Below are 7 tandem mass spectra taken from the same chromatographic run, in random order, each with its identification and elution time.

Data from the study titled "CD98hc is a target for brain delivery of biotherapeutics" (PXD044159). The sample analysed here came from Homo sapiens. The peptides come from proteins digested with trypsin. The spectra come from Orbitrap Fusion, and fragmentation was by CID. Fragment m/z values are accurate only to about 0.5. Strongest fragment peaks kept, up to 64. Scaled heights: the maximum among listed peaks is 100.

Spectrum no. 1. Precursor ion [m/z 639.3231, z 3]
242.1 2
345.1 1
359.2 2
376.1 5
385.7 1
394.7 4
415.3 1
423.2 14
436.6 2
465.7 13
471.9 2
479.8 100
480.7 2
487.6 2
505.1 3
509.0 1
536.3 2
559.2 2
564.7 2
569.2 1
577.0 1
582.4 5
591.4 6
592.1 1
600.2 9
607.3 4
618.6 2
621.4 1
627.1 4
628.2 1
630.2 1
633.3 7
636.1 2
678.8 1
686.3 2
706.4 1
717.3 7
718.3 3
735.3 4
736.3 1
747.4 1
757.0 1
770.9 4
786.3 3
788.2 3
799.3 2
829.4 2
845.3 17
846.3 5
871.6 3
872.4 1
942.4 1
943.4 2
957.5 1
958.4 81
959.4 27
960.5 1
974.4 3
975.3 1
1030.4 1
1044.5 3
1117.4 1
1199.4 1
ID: [+229.1629]-DPMLLSGTHVMEGSGR (prob. 0.99)
Assignments: {"y4": 376.1, "y5": 505.1, "b9-H2O 2+": 582.4, "b9 2+": 591.4, "parent-H2O 3+": 633.3, "y6": 636.1, "y7-H2O": 717.3, "y7": 735.3, "y7 13C": 736.3, "b12 2+": 770.9, "y15 2+": 786.3, "b15 2+": 871.6, "b8": 1044.5}
Eluted at 67.7 min

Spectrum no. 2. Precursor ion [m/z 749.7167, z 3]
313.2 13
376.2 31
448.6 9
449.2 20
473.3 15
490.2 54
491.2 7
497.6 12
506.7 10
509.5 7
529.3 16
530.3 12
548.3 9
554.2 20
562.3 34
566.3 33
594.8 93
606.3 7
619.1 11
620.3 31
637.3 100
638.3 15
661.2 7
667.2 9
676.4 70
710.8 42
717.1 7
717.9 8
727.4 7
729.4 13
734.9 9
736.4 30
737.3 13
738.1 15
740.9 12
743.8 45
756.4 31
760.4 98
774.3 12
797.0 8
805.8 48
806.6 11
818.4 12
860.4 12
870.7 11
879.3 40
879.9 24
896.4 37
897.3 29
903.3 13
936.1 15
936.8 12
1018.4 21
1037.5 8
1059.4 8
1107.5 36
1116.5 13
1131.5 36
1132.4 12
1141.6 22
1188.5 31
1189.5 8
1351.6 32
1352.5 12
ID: [+229.1629]-TDSQLEDLGYC[+57.0215]VFNK[+229.1629] (prob. 0.99)
Assignments: {"y1": 376.2, "y2-NH3": 473.3, "y2": 490.2, "y2 13C": 491.2, "b7 2+": 509.5, "b8 2+": 566.3, "b9 2+": 594.8, "y8-H2O 2+": 606.3, "y3-NH3": 620.3, "y3": 637.3, "y3 13C": 638.3, "b4": 661.2, "b10 2+": 676.4, "y4": 736.4, "parent-H2O 3+": 743.8, "b11 2+": 756.4, "b5": 774.3, "b12-H2O 2+": 797.0, "b12 2+": 805.8, "b13 2+": 879.3, "y5": 896.4, "b6": 903.3, "b14 2+": 936.8, "b7": 1018.4, "y6": 1059.4, "y7": 1116.5, "b8": 1131.5, "b8 13C": 1132.4, "b9": 1188.5, "b9 13C": 1189.5, "b10": 1351.6, "b10 13C": 1352.5}
Eluted at 139.1 min

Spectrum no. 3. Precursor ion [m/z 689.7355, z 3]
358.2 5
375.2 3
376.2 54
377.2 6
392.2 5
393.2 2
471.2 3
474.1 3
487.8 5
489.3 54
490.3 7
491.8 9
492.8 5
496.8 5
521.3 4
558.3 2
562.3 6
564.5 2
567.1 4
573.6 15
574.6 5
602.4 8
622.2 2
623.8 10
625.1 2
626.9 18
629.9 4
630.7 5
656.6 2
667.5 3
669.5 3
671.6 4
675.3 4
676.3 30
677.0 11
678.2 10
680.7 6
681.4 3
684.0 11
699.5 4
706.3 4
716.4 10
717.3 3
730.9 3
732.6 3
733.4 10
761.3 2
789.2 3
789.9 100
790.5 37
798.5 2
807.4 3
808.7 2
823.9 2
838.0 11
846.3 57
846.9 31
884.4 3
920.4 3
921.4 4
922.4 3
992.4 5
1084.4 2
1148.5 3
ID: [+229.1629]-QPPPETIMEVNLLK[+229.1629] (prob. 0.99)
Assignments: {"y1": 376.2, "y1 13C": 377.2, "y2": 489.3, "y2 13C": 490.3, "b7 2+": 496.8, "b8 2+": 562.3, "y3": 602.4, "b9 2+": 626.9, "b10 2+": 676.3, "parent-H2O 3+": 684.0, "y4-NH3": 699.5, "y4": 716.4, "y4 13C": 717.3, "b11 2+": 733.4, "b12 2+": 789.9, "b13 2+": 846.3, "b7": 992.4}
Eluted at 150.2 min

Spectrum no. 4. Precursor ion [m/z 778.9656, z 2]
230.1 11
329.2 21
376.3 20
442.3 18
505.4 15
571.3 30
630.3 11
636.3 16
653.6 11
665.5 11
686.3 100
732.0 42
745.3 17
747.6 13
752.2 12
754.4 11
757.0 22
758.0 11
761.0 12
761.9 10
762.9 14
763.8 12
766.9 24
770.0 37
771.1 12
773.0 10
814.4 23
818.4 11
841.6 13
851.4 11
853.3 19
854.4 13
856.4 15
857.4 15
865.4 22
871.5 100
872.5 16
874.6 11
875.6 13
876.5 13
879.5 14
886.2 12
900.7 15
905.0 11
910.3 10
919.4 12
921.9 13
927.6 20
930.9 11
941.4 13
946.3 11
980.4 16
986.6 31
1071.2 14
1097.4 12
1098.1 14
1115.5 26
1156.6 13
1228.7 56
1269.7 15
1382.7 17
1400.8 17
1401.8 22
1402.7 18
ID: [+229.1629]-VLEDQLTQILR (prob. 0.99)
Assignments: {"b1": 329.2, "b2": 442.3, "b3": 571.3, "y5": 630.3, "b4": 686.3, "parent-H2O 2+": 770.0, "b5": 814.4, "y7": 871.5, "y7 13C": 872.5, "b6": 927.6, "y8": 986.6, "y9": 1115.5, "b8": 1156.6, "y10": 1228.7, "b9": 1269.7, "b10": 1382.7}
Eluted at 155.1 min

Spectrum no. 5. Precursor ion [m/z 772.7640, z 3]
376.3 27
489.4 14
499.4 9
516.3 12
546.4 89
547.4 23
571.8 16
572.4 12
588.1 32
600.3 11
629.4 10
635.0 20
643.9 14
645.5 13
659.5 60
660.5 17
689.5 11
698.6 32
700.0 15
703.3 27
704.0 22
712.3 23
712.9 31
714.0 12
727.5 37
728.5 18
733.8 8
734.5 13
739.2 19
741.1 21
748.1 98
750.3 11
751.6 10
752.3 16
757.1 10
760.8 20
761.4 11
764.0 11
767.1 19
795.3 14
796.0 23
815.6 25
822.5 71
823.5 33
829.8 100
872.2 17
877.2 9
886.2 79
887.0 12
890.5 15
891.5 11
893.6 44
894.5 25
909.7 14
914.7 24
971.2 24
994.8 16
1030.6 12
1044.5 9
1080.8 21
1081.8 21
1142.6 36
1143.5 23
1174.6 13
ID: [+229.1629]-VAVVEYHDGSHAYIGLK[+229.1629] (prob. 0.99)
Assignments: {"y1": 376.3, "y2": 489.4, "b3": 499.4, "y3": 546.4, "y3 13C": 547.4, "b8 2+": 571.8, "y9 2+": 588.1, "b9 2+": 600.3, "b10-H2O 2+": 635.0, "b10 2+": 643.9, "y10 2+": 645.5, "y4": 659.5, "y4 13C": 660.5, "b11-H2O 2+": 703.3, "b11 2+": 712.3, "b5": 727.5, "b5 13C": 728.5, "b12 2+": 748.1, "parent-H2O 3+": 767.1, "y5": 822.5, "y5 13C": 823.5, "b13 2+": 829.8, "b14 2+": 886.2, "b6": 890.5, "y6": 893.6, "y6 13C": 894.5, "y14 2+": 909.7, "b15 2+": 914.7, "b16 2+": 971.2, "y16 2+": 994.8, "y7": 1030.6, "b8": 1142.6, "b8 13C": 1143.5, "y9": 1174.6}
Eluted at 81.6 min

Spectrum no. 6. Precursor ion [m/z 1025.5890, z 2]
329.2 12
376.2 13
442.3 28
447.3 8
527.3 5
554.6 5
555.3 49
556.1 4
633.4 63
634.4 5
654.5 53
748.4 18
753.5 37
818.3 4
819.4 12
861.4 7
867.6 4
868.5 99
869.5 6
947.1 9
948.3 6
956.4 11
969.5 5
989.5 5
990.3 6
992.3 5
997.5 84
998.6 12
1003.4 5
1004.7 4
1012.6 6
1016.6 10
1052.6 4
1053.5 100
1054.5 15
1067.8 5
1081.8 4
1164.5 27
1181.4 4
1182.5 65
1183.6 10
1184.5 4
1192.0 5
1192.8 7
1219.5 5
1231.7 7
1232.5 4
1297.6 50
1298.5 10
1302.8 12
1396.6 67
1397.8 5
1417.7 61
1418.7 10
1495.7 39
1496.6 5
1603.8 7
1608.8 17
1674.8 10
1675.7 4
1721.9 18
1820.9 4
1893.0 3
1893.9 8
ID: [+229.1629]-VLLVVDEPHADWAK[+229.1629] (prob. 0.99)
Assignments: {"b1": 329.2, "y1": 376.2, "b2": 442.3, "y2": 447.3, "b3": 555.3, "y3": 633.4, "y3 13C": 634.4, "b4": 654.5, "y4": 748.4, "b5": 753.5, "y5": 819.4, "y13 2+": 861.4, "b6": 868.5, "b6 13C": 869.5, "y6": 956.4, "a7": 969.5, "b7": 997.5, "b7 13C": 998.6, "parent-H2O 2+": 1016.6, "y7": 1053.5, "y7 13C": 1054.5, "y8-H2O": 1164.5, "y8": 1182.5, "y8 13C": 1183.6, "b9": 1231.7, "b9 13C": 1232.5, "y9": 1297.6, "y9 13C": 1298.5, "b10": 1302.8, "y10": 1396.6, "y10 13C": 1397.8, "b11": 1417.7, "b11 13C": 1418.7, "y11": 1495.7, "y11 13C": 1496.6, "b12": 1603.8, "y12": 1608.8, "b13": 1674.8, "b13 13C": 1675.7, "y13": 1721.9}
Eluted at 122.9 min

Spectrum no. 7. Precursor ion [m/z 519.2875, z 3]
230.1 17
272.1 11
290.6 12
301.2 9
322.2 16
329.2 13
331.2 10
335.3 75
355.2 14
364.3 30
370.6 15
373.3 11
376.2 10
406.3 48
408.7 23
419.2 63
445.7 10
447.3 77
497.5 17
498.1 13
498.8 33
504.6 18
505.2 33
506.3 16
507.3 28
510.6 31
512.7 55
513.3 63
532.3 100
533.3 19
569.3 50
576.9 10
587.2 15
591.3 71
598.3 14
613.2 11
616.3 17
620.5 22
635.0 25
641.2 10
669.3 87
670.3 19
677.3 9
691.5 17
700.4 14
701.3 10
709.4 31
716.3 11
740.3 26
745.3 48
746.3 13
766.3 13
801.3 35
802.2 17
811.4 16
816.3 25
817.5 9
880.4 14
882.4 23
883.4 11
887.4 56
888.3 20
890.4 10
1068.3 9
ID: [+229.1629]-TPSTEAAHIMLR (prob. 0.99)
Assignments: {"b1": 331.2, "y5 2+": 335.3, "y6 2+": 370.6, "y7 2+": 406.3, "b6 2+": 408.7, "y3": 419.2, "b8 2+": 512.7, "y4": 532.3, "y4 13C": 533.3, "b9 2+": 569.3, "b4-H2O": 598.3, "y11 2+": 613.2, "b4": 616.3, "b10 2+": 635.0, "y5": 669.3, "y5 13C": 670.3, "b11 2+": 691.5, "y6": 740.3, "b5": 745.3, "b5 13C": 746.3, "y7": 811.4, "b6": 816.3, "b6 13C": 817.5, "b7": 887.4, "b7 13C": 888.3}
Eluted at 44.2 min